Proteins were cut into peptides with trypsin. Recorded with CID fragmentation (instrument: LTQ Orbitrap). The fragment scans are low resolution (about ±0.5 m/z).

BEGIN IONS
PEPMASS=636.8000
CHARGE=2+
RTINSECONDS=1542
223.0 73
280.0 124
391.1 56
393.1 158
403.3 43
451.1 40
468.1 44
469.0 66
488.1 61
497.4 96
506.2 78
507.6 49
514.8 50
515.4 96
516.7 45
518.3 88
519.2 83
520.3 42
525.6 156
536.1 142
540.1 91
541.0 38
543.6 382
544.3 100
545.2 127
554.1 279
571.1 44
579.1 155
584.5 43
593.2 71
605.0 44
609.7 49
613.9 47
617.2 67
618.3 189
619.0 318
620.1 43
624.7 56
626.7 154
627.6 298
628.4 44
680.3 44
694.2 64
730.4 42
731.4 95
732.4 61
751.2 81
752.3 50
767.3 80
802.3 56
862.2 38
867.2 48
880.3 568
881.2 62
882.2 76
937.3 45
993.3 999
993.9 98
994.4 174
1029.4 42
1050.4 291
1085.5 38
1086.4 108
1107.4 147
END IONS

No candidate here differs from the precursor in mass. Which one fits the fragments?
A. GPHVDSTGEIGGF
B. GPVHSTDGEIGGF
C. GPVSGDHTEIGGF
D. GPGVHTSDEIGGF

A; GPHVDSTGEIGGF.

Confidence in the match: 90%
Labelled peaks:
- 223.0: y2
- 280.0: y3
- 391.1: b4
- 393.1: y4
- 488.1: b5-H2O
- 497.4: b10++
- 506.2: b5
- 525.6: b11++
- 579.1: y6
- 593.2: b6
- 627.6: p-H2O++
- 680.3: y7
- 694.2: b7
- 751.2: b8
- 752.3: b8 13C
- 767.3: y8
- 880.3: b9
- 881.2: b9 13C
- 882.2: y9
- 993.3: b10
- 1050.4: b11
- 1107.4: b12